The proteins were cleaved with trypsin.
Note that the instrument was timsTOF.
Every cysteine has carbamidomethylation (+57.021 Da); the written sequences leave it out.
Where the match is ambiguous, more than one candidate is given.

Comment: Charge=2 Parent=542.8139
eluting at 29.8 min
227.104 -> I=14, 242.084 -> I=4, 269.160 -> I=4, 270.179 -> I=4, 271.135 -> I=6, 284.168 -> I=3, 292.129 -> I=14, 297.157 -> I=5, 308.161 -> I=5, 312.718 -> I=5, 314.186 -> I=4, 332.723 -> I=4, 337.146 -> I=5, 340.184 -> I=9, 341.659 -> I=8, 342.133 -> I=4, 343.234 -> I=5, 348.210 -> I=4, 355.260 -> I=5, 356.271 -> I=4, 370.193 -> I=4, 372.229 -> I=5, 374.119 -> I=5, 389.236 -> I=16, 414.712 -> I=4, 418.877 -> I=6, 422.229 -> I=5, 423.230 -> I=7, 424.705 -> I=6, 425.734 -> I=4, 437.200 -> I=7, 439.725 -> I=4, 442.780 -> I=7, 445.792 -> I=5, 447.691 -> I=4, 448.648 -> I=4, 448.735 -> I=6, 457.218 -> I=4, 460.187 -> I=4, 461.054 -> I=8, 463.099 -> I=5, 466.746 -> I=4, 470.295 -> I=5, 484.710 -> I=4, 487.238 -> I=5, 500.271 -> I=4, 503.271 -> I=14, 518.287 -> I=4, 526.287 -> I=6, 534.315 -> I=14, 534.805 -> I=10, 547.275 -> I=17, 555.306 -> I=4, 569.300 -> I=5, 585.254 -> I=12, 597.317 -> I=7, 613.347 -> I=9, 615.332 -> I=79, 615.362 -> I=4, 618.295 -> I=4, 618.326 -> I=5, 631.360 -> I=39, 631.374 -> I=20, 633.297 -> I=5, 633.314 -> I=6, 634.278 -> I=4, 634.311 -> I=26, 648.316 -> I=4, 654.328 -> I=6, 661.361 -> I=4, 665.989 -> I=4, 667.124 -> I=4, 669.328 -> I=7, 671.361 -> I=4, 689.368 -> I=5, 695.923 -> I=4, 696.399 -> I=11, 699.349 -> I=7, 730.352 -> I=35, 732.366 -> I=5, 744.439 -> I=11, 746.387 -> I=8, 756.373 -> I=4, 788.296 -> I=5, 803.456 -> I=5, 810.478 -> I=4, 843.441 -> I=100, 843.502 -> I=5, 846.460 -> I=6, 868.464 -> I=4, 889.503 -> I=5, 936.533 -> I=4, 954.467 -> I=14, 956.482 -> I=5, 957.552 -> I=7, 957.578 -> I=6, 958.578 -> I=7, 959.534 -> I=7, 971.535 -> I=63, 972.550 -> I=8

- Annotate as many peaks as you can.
  389.24 (y3 +LEK), 518.29 (y4 +E), 615.33 (y5 +P), 730.35 (y6 +D), 843.44 (y7 +I), 422.23 (y7²⁺), 971.54 (y8 +K), 470.30 (b4), 696.40 (b6 +PE), 500.27 (y4-H2O), 597.32 (y5-H2O), 340.18 (b6-NH3²⁺)

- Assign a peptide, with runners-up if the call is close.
    IKIDPELEK	99%